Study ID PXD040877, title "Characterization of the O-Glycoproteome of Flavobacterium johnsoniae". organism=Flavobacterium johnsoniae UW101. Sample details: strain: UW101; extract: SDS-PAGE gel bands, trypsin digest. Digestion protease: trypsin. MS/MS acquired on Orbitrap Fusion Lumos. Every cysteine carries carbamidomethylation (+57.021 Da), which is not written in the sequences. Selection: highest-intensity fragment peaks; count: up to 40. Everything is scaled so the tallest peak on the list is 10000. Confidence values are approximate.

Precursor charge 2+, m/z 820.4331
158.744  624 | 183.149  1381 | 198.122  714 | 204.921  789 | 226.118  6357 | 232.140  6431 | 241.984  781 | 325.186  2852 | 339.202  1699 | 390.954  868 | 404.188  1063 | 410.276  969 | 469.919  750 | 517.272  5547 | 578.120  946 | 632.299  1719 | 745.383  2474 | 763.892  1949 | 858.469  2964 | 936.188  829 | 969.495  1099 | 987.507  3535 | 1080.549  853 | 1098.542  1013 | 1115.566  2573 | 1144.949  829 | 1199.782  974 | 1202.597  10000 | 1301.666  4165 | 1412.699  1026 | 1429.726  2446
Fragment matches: y(2) +GR = 232.14, y(4) +GD = 404.19, y(5) +L = 517.27, y(6) +D = 632.30, y(7) +I = 745.38, y(8) +I = 858.47, y(9) +E = 987.51, y(10) +Q = 1115.57, y(11) +S = 1202.60, y(12) +V = 1301.67, y(13) +Q = 1429.73, y(14)^2 +P = 763.89, b(3) +IPQ = 339.20, y(9)-H2O = 969.50, y(10)-NH3 = 1098.54, y(13)-NH3 = 1412.70, a(2) = 183.15, int. PQ-CO = 198.12, int. PQ = 226.12, int. PQV = 325.19
Sequence: IPQVSQEIIDLGDGR
Confidence in the match: 99%
Modifications: none
Chemical formula: C70H118N20O25
Calculated monoisotopic mass: 1638.8577 Da
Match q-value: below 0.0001
Source protein: Polyribonucleotide nucleotidyltransferase (pnp, A5FJZ1)
Position in protein: 2-16
Protein's organism: Flavobacterium johnsoniae
Measured neutral mass: 1638.852 Da
Stretches of unproven order: G12-D13, G14-R15